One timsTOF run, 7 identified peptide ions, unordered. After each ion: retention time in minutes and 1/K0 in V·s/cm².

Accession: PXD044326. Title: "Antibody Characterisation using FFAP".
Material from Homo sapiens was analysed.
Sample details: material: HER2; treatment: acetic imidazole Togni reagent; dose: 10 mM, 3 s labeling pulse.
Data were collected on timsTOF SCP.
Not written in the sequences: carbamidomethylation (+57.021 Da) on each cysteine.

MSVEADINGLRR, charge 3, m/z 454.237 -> 1/K0 0.771, RT 17.2 min
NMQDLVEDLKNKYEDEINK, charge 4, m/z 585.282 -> 1/K0 0.836, RT 30.5 min
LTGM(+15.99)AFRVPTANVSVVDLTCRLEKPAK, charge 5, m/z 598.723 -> 1/K0 0.868, RT 27.7 min
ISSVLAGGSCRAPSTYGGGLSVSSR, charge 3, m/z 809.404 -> 1/K0 0.925, RT 20.0 min
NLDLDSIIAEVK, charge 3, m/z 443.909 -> 1/K0 0.766, RT 32.3 min
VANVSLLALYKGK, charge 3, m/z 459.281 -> 1/K0 0.793, RT 25.1 min
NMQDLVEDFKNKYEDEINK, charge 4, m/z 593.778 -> 1/K0 0.849, RT 29.7 min